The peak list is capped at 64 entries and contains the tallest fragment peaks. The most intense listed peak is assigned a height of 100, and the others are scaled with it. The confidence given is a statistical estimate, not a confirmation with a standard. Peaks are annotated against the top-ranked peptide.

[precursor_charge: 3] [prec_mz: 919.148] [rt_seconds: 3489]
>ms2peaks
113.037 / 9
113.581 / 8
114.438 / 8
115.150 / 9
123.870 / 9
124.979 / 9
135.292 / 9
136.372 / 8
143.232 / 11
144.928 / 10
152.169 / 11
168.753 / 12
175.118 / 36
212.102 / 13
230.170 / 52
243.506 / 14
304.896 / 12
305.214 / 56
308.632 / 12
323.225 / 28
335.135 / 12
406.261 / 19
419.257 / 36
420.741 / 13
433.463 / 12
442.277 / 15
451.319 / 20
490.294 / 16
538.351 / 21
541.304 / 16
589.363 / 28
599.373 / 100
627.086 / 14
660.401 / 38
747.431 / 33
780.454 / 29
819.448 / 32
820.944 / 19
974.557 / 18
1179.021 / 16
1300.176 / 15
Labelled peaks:
mz,ion
451.319,y1 +K(tmtpro)
538.351,y2 +S
780.454,y5 +GNA
419.257,b1 +(tmtpro)-N
490.294,b2 +A
589.363,b3 +V
660.401,b4 +A
747.431,b5 +S
974.557,b7 +VQ
212.102,GPG internal
305.214,tag ion
Best hit: (tmtpro)-NAVASVQNGPGGGTSSSSIGNASK(tmtpro), probability 90%
Mods: a TMTpro tag on the N-terminus and a TMTpro tag on K24
Molecular formula: C101[13C]14H193N31[15N]4O42
Theoretical neutral mass: 2754.4393 Da
Explained intensity: 36%
Cleavages seen: 9 of 23
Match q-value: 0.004
From protein: THO complex subunit 2 (Thoc2, B1AZI6)
Species: Mus musculus
Order taken from the database: V6-Q7, N8-I19, G20-A22

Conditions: The biological source of the sample is Mus musculus. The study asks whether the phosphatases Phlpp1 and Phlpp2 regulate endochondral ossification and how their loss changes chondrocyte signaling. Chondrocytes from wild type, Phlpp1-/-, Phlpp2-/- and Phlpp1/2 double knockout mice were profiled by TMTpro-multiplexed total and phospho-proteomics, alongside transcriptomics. Sample details: material: chondrocytes; extract: total protein (unenriched); fraction: 01. Proteins were proteolysed with trypsin. The instrument in this experiment was Orbitrap Fusion Lumos.